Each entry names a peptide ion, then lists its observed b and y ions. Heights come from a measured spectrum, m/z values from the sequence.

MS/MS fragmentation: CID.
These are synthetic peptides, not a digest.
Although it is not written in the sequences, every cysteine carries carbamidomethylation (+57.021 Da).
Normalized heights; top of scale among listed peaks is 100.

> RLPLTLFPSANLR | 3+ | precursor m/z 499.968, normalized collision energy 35
421.268  100 = b7++ / 657.368  74 = y6+ / 329.188  68 = y6++ / 694.461  38 = b6+ / 841.529  24 = b7+ /
402.722  21 = y7++ / 347.734  16 = b6++ / 469.795  8 = b8++ / 560.315  5 = y5+ / 804.436  5 = y7+ /
473.283  4 = y4+ / 581.377  4 = b5+ / 459.264  2 = y8++ / 548.829  2 = b10++ / 513.311  1 = b9++ /
605.851  1 = b11++

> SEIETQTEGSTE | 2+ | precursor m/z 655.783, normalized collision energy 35
623.252  100 = y6+ / 688.315  71 = b6+ / 852.358  71 = y8+ / 459.209  43 = b4+ / 918.405  36 = b8+ /
751.310  33 = y7+ / 560.256  26 = b5+ / 522.204  21 = y5+ / 789.362  19 = b7+ / 981.401  17 = y9+ /
393.162  14 = y4+ / 1062.459  14 = b10+ / 330.166  10 = b3+ / 1163.506  10 = b11+ / 249.108  7 = y2+ /
975.427  5 = b9+ / 217.082  3 = b2+

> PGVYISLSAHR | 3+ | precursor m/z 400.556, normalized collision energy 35
470.247  100 = y4+ / 383.215  36 = y3+ / 617.329  26 = b6+ / 235.627  23 = y4++ / 530.297  21 = b5+ /
551.804  20 = y10++ / 583.331  19 = y5+ / 292.169  17 = y5++ / 312.178  17 = y2+ / 335.685  16 = y6++ /
417.213  15 = b4+ / 523.293  13 = y9++ / 670.363  12 = y6+ / 473.759  10 = y8++ / 175.119  7 = y1+ /
392.227  7 = y7++ / 155.081  6 = b2+ / 254.150  6 = b3+ / 513.274  5 = b10++ / 730.413  5 = b7+ /
156.593  4 = y2++ / 192.111  3 = y3++ / 783.447  1 = y7+

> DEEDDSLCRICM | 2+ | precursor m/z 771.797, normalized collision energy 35
1233.505  100 = b10+ / 697.272  65 = b11++ / 310.089  36 = y2+ / 739.305  30 = y5+ / 579.274  23 = y4+ /
1120.421  21 = b9+ / 964.320  11 = b8+ / 939.421  10 = y7+ / 649.762  9 = y10++ / 852.389  9 = y6+ /
617.256  8 = b10++ / 423.173  7 = y3+ / 604.173  7 = b5+ / 804.289  7 = b7+ / 1054.448  7 = y8+ /
1169.475  7 = y9+ / 560.714  5 = b9++ / 691.205  5 = b6+ / 245.077  3 = b2+ / 374.119  3 = b3+ /
489.146  3 = b4+ / 714.284  2 = y11++ / 1298.517  2 = y10+ / 1393.536  2 = b11+

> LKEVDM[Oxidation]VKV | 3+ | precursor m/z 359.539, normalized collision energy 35
482.263  100 = y8++ / 353.694  88 = y6++ / 345.250  40 = y3+ / 246.181  34 = y2+ / 293.166  32 = b5++ /
492.285  22 = y4+ / 246.646  16 = y4++ / 304.160  16 = y5++ / 480.265  16 = b8++ / 585.324  15 = b5+ /
470.297  13 = b4+ / 242.186  12 = b2+ / 607.312  7 = y5+ / 418.215  6 = y7++ / 118.086  4 = y1+ /
366.683  3 = b6++ / 831.428  3 = b7+ / 173.128  1 = y3++ / 235.652  1 = b4++ / 416.218  1 = b7++

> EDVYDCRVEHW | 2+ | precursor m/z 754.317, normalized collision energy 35
652.272  100 = b10++ / 632.282  54 = y9++ / 886.399  28 = y6+ / 1166.478  27 = b9+ / 342.156  16 = y2+ /
443.703  15 = y6++ / 1001.426  10 = y7+ / 582.748  9 = y8++ / 689.796  9 = y10++ / 1037.436  8 = b8+ /
1164.489  7 = y8+ / 583.743  6 = b9++ / 622.235  6 = b5+ / 726.368  5 = y5+ / 344.145  4 = b3+ /
471.199  4 = y3+ / 570.267  4 = y4+ / 1303.537  4 = b10+ / 245.077  3 = b2+ / 938.367  3 = b7+ /
501.217  1 = y7++

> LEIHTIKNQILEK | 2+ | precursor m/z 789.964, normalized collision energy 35
668.901  100 = y11++ / 1086.652  62 = y9+ / 612.359  57 = y10++ / 872.520  46 = y7+ / 744.425  41 = y6+ /
985.604  40 = y8+ / 594.325  36 = b5+ / 716.912  34 = b12++ / 707.409  31 = b6+ / 1190.689  21 = b10+ /
595.848  20 = b10++ / 1303.773  19 = b11+ / 493.277  17 = b4+ / 389.239  15 = y3+ / 1223.711  11 = y10+ /
733.422  10 = y12++ / 1077.605  10 = b9+ / 502.324  9 = y4+ / 630.382  9 = y5+ / 539.306  8 = b9++ /
652.390  8 = b11++ / 835.504  8 = b7+ / 1432.816  7 = b12+ / 243.134  6 = b2+ / 276.155  6 = y2+ /
356.218  6 = b3+ / 418.255  4 = b7++ / 543.830  4 = y9++ / 949.547  4 = b8+ / 1336.795  3 = y11+ /
475.277  2 = b8++ / 354.208  1 = b6++

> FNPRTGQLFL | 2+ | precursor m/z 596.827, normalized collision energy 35
531.280  100 = b9++ / 931.536  63 = y8+ / 466.272  52 = y8++ / 914.484  31 = b8+ / 262.119  19 = b2+ /
457.746  18 = b8++ / 279.170  16 = y2+ / 523.293  11 = y9++ / 801.400  11 = b7+ / 515.273  6 = b4+ /
401.204  5 = b7++ / 392.254  4 = y3+ / 678.382  4 = y6+ / 616.320  2 = b5+ / 673.342  2 = b6+ /
1061.553  2 = b9+ / 520.313  1 = y4+ / 834.483  1 = y7+

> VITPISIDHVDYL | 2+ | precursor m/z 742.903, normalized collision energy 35
537.777  100 = y9++ / 724.460  84 = b7+ / 636.827  63 = y11++ / 1171.599  58 = y10+ / 586.303  47 = y10++ /
1272.647  37 = y11+ / 677.356  26 = b12++ / 611.376  21 = b6+ / 961.463  16 = y8+ / 1190.642  16 = b11+ /
314.207  11 = b3+ / 595.824  11 = b11++ / 295.165  5 = y2+ / 524.344  5 = b5+ / 646.320  5 = y5+ /
693.369  5 = y12++ / 761.346  5 = y6+ / 1075.615  5 = b10+